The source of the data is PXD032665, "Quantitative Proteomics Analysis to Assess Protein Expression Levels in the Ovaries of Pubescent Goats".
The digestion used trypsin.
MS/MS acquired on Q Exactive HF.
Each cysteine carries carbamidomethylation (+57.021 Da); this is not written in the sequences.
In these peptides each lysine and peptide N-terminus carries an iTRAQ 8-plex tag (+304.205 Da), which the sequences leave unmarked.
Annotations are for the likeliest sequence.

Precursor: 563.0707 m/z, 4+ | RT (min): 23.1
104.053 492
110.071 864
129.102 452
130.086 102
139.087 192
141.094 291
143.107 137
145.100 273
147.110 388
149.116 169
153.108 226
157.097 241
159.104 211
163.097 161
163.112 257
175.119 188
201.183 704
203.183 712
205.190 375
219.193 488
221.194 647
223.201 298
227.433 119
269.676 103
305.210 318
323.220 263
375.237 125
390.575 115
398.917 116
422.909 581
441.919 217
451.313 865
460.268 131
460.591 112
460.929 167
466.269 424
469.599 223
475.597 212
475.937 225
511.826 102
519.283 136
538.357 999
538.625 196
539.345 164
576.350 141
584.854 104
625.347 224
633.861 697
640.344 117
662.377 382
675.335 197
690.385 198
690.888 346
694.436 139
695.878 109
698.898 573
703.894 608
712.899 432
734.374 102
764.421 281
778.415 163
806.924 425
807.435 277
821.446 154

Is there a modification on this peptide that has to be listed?
Yes. Modification(s): deamidation on N5.

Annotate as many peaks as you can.
451.313 y1; 538.357 y2; 269.676 y2++; 694.436 y4; 511.826 b3++; 576.350 b4++; 633.861 b5++; 422.909 b5+++; 662.377 b6++; 441.919 b6+++; 712.899 b7++; 475.597 b7+++; 778.415 b8++; 519.283 b8+++; 806.924 b9++; 625.347 b5-NH3++; 703.894 b7-H2O++; 104.053 imm(M); 305.210 tag ion

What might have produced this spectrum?
RKEEN[Deamidated]GTMGVSK (99%)

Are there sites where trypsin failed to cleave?
Yes, 2: after R1 and K2.

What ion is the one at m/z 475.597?
Assignment for m/z 475.597: b7+++, i.e. the first 7 residues (RKEENGT), charge 3+.

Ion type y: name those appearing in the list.
y1, y2 and y4.

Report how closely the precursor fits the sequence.
Expected m/z 563.0726; deviation -3.4 ppm.